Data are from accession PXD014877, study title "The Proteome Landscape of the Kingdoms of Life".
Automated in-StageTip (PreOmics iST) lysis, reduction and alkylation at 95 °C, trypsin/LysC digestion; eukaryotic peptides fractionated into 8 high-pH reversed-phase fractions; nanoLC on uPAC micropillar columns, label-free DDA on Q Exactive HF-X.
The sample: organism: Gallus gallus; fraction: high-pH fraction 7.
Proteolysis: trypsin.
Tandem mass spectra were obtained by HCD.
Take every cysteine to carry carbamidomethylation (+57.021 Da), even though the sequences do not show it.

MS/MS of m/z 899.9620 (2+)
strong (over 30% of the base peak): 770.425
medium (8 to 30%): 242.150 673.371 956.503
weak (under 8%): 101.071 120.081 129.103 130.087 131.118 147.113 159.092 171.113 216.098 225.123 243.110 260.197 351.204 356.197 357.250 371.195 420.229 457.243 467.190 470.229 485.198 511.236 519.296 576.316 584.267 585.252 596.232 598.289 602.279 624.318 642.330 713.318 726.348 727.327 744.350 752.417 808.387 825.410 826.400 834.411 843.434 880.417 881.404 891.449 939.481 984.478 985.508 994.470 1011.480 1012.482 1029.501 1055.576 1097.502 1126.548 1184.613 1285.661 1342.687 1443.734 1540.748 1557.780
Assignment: IQNTGTEVWPPGVCLK
P(correct): 99%
Alternatives: n/a
Chemical formula: C80H127N21O24S; Theoretical neutral mass: 1797.9084 Da; Precursor mass error: +0.6 ppm; Explained intensity: 84%; Backbone bonds with an ion: 14 of 15; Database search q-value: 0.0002; Protein: Protein ILRUN (ILRUN, Q5F3N9); Taxon: Gallus gallus
Peak labels: 770.425 y7 | 956.503 y8 | 242.150 b2 | 673.371 y6 | 1557.780 y14 | 420.229 y3 | 1342.687 y12 | 1055.576 y9 | 1184.613 y10 | 225.123 b2-17 | 826.400 b8-17 | 1012.482 b9-17 | 1285.661 y11 | 1443.734 y13 | 356.197 b3 | 216.098 int(NT) | 624.318 int(PPGVCL) | 576.316 y5 | 243.110 int(QN) | 825.410 b8-18 | 147.113 y1 | 726.348 b7-18 | 1029.501 b9 | 727.327 b7-17 | 129.103 y1-18 | 457.243 b4 | 511.236 int(PPGVC) | 260.197 y2 | 351.204 int(PPGV) | 744.350 b7 | 598.289 b6-17 | 939.481 y8-17 | 834.411 y15-18^2+ | 1540.748 y14-17 | 130.087 y1-17 | 891.449 prec-17^2+ | 101.071 Q immonium | 519.296 y4 | 1126.548 b10 | 159.092 W immonium